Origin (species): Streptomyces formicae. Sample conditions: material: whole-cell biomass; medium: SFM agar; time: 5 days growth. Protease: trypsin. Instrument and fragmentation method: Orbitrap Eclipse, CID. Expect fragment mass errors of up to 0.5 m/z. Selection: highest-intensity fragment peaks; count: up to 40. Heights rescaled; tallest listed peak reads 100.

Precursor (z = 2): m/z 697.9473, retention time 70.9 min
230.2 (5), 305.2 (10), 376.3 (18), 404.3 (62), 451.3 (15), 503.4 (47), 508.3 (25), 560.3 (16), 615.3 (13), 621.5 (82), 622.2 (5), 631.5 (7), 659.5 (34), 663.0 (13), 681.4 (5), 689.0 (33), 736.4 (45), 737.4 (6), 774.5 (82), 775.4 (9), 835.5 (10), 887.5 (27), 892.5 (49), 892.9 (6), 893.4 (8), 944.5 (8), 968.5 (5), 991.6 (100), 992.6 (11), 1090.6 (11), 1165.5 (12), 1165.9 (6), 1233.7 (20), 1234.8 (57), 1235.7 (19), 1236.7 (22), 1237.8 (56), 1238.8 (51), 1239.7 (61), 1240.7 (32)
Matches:
1. (tmtpro)-VVGVDLGK(tmtpro) (prob. 99%)
Formula: C51[13C]14H113N11[15N]4O17
Precursor mass error: +0.8 ppm
Source protein: Dihydrolipoamide dehydrogenase (KY5_5052, A0A291QE33)
Position in protein: 87-94
Protein's organism: Streptomyces formicae
Residues the ladder does not order: none
Ions assigned: 991.6 -> y7; 621.5 -> y3; 774.5 -> b5; 404.3 -> b1; 892.5 -> y6; 503.4 -> b2; 736.4 -> y4; 659.5 -> b4; 689.0 -> prec-H2O 2+; 887.5 -> b6; 508.3 -> y2; 376.3 -> a1; 560.3 -> b3; 451.3 -> y1; 992.6 -> y7 isotope; 835.5 -> y5; 775.4 -> b5 isotope; 944.5 -> b7; 631.5 -> a4; 737.4 -> y4 isotope